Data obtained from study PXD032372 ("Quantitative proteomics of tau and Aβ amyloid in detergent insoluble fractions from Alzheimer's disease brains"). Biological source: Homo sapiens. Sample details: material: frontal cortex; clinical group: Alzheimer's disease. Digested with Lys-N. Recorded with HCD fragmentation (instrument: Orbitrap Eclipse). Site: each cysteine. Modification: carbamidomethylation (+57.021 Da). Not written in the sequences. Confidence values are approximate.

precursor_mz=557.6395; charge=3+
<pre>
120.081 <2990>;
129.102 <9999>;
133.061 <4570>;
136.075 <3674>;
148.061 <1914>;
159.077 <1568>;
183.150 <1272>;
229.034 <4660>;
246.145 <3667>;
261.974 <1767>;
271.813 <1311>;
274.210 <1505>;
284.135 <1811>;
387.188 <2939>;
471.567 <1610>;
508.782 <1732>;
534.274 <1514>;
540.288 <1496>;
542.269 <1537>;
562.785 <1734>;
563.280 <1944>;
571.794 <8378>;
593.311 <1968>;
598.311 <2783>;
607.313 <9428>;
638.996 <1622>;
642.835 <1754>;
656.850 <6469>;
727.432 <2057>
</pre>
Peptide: KAAKPGANSTTDAVLLN
Probability: 90%
Next best: none
PTMs: none | Elemental formula: C71H123N21O25 | Calculated monoisotopic mass: 1669.8999 Da | Mass error: -1.9 ppm | Cleavages seen: 5 of 16 | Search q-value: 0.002 | Source protein: Inositol 1,4,5-trisphosphate-gated calcium channel ITPR1 (ITPR1, Q14643) | Position in protein: 74-90 | Species: Homo sapiens | Precursor neutral mass: 1669.897 Da | Residues the ladder does not order: K1-D12
Peak identities:
607.313	b13 2+
571.794	b12 2+
656.850	b14 2+
133.061	y1
246.145	y2
387.188	internal-TDAV
598.311	b13-H2O 2+
563.280	b12-NH3 2+
562.785	b12-H2O 2+